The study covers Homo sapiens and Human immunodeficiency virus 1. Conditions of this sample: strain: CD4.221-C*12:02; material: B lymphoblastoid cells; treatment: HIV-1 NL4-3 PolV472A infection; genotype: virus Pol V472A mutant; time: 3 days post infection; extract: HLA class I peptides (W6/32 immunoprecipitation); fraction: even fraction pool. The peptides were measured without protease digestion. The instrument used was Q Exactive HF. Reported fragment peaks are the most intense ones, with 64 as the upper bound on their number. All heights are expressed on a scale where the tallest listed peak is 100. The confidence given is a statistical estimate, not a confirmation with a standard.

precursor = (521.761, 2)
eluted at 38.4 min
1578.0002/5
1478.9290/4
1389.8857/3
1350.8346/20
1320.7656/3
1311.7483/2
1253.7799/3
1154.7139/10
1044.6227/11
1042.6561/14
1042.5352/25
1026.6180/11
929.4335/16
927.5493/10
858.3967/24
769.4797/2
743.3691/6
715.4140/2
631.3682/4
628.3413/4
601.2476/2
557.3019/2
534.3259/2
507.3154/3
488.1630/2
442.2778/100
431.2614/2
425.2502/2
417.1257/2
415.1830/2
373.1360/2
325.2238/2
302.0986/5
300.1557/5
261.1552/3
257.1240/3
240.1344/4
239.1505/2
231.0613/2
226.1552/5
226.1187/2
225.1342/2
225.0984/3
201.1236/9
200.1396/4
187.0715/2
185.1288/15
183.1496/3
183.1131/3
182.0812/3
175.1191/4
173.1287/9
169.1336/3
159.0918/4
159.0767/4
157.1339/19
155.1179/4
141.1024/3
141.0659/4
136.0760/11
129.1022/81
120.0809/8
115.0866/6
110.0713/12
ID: IADDADPRVA (secure)
Monoisotopic mass: 1041.5091 Da; Bond coverage: 6 of 9; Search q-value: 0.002; Protein match: Zinc finger CCCH-type antiviral protein 1 (ZC3HAV1, Q7Z2W4); Organism: Homo sapiens; Observed mass: 1041.507 Da
Matched peaks: 442.2778 y4, 557.3019 y5, 628.3413 y6, 743.3691 y7, 858.3967 y8, 929.4335 y9, 185.1288 b2, 300.1557 b3, 415.1830 b4, 601.2476 b6, 425.2502 y4-NH3, 157.1339 a2, 302.0986 int. ADD, 373.1360 int. ADDA, 417.1257 int. DDAD